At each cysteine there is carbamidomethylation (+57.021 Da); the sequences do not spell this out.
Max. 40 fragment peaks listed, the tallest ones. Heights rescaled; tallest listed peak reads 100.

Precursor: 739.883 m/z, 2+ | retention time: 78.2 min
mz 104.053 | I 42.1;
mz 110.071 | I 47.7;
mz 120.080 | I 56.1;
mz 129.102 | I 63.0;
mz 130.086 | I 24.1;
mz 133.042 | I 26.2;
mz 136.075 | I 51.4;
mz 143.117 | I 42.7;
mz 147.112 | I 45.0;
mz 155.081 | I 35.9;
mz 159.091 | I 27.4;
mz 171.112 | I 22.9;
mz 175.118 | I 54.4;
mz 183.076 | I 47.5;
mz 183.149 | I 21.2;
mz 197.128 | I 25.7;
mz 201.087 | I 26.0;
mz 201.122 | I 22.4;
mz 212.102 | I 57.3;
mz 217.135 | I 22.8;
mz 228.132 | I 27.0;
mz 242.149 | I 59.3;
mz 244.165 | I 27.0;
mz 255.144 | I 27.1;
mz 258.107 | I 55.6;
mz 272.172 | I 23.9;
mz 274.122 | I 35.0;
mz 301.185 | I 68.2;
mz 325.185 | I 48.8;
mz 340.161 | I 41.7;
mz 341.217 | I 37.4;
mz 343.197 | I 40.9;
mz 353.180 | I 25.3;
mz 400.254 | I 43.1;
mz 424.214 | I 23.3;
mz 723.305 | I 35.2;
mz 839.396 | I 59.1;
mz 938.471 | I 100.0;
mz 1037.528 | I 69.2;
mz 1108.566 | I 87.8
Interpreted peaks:
y7	938.471
y9	1108.566
y8	1037.528
int(AGL)	242.149
y6	839.396
b3	258.107
y1	175.118
immonium Y	136.075
b2-H2O	183.076
int(GL-CO)	143.117
int(GLAV)	341.217
y5-NH3	723.305
immonium W	159.091
y2-NH3	255.144
b2	201.087
b4-H2O	353.180
y2	272.172
b5-H2O	424.214
int(GL)	171.112
Assignment: EAGLAVVVW(+31.99)SYPR 0.85; something unlisted 0.15
Modified residues: dioxidation on W9; Formula: C68H103N17O20; Monoisotopic mass: 1477.7565 Da; Protein: fructose-bisphosphate aldolase (fbaB, A0A0K2GFX6); Precursor neutral mass: 1477.751 Da; Order taken from the database: E1-A2, V8-Y11

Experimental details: Species of origin: Nitrospira moscoviensis. Sample details: run type: fraction series; strain: M-1; genome: NZ_CP011801.1; material: cells; medium: NOB mineral salts medium with nitrite; setting: membrane bioreactor, steady state; extract: soluble protein fraction, high pH reversed-phase fractionated; fraction: high pH fraction 6. Proteolysis was carried out with trypsin. Data acquired on Q Exactive.